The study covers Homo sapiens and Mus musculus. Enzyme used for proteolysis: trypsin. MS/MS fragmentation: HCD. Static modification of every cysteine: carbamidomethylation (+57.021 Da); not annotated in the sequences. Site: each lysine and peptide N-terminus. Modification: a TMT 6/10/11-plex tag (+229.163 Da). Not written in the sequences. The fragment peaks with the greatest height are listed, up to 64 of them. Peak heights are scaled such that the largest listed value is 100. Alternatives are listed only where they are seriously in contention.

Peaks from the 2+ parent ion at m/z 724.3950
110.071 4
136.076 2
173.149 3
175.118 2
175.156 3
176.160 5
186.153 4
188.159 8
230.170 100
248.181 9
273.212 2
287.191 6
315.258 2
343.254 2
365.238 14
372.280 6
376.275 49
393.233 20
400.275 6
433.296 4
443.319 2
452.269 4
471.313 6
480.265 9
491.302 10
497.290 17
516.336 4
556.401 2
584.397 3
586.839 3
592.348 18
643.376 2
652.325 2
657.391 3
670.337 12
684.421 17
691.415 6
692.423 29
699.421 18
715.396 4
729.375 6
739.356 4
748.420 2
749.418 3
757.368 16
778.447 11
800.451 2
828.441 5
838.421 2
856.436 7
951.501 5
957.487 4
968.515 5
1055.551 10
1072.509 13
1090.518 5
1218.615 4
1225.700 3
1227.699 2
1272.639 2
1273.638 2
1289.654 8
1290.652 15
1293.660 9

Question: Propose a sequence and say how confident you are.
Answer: YSW[Trp->Kynurenin]SVTDK [90%]

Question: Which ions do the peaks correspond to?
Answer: 376.275 y(1) +K, 491.302 y(2) +D, 592.348 y(3) +T, 691.415 y(4) +V, 778.447 y(5) +S, 968.515 y(6) +W[Trp->Kynurenin], 1055.551 y(7) +S, 393.233 b(1) +Y, 480.265 b(2) +S, 670.337 b(3) +W[Trp->Kynurenin], 757.368 b(4) +S, 856.436 b(5) +V, 957.487 b(6) +T, 1072.509 b(7) +D, 951.501 y(6)-NH3, 652.325 b(3)-H2O, 739.356 b(4)-H2O, 838.421 b(5)-H2O, 365.238 a(1), 452.269 a(2), 729.375 a(4), 828.441 a(5), 136.076 immonium Y, 230.170 intact tag

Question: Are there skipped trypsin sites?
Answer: No site was missed.

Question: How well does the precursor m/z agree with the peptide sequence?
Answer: The calculated m/z equals 724.3953; accordingly, the error equals -0.4 ppm.

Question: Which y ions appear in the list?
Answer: y1, y2, y3, y4, y5, y6 and y7.